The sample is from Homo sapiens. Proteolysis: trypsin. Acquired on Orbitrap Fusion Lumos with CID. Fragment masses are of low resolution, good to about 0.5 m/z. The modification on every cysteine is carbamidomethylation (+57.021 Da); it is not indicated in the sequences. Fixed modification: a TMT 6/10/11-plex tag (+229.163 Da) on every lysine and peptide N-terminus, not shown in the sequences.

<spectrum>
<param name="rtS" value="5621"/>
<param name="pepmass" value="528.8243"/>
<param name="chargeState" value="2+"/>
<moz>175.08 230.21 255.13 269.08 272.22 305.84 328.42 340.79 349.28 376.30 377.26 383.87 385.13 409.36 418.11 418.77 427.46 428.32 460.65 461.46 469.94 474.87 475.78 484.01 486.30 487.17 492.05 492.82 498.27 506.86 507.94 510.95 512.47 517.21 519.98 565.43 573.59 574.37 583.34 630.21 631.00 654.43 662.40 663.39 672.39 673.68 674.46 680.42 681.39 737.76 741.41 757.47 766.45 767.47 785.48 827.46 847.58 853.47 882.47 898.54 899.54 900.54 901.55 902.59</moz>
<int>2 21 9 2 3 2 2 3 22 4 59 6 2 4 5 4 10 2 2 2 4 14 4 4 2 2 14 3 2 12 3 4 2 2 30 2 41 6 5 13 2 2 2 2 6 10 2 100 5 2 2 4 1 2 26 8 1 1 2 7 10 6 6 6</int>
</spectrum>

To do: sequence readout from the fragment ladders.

Precursor at m/z 528.8243 and 2+, hence neutral mass 1055.634 Da.

Beginning at water plus a proton (19.018), read the y ions from the C-terminus:
y1 175.08: +156.06 = R
y2 272.22: +97.14 = P
y3 385.13: +112.91 = L/I
y5 583.34: +198.21 = possibly P + T, or V + V
y6 680.42: +97.08 = P
The last y ion falls 376.22 short of MH+, which corresponds to F with the terminal +229.16

From a start of one proton (1.007), the b ions read from the N-terminal end:
b1 377.26: +376.25 = F with the terminal +229.16
b? 672.39: +295.13 = a gap of unknown composition
b? 785.48: +113.09 = L/I
Gap from the last b ion to MH+ - H2O: 253.15 = possibly P + R

Partial sequence: FP<198.21>LPR. Leu and Ile weigh the same, so both are written L.

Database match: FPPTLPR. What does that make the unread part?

Gap 198.21 -> PT (198.100)
Total: 1055.633 Da calculated, 1055.634 Da from the precursor.

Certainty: 99%
Annotated peaks: {"175.08": "y1", "255.13": "y2-NH3", "272.22": "y2", "340.79": "y6++", "349.28": "a1", "377.26": "b1", "385.13": "y3", "519.98": "prec-H2O++", "583.34": "y5", "672.39": "b4", "680.42": "y6", "681.39": "y6 iso1", "757.47": "a5", "767.47": "b5-H2O", "785.48": "b5"}